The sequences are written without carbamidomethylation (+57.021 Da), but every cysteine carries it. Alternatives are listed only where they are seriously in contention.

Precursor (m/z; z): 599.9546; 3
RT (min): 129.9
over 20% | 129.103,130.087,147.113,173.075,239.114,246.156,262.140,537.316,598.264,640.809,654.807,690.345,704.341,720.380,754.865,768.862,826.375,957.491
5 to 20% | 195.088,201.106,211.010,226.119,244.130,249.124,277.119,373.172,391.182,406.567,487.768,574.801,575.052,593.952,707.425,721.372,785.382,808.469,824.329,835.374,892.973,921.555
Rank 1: M[+15.9949]VEGFFD[-18.0106]RGASIVEDK 25%; else M[+15.9949]VE[-18.0106]GFFDRGASIVEDK 10%; else another sequence or form 65%
The fragments leave the site open.
Precursor neutral mass: 1796.842 Da
Interpreted peaks (first sequence): 768.862 = b14++; 826.375 = b15++; 262.140 = y2+; 704.341 = b13++; 654.807 = b12++; 147.113 = y1+; 129.103 = y1-H2O+; 130.087 = y1-NH3+; 598.264 = b11++; 373.172 = y3-H2O+; 824.329 = b7+; 487.768 = y9++; 593.952 = prec-H2O+++; 391.182 = y3+; 244.130 = y2-H2O+

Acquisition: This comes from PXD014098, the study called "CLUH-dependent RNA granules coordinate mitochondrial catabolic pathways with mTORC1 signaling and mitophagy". The biological source of the sample is Mus musculus. Recorded for this sample: material: primary hepatocytes; genotype: liver-specific Cluh knockout. Protease: trypsin. Peptides were fragmented with HCD and the spectra were recorded on Q Exactive.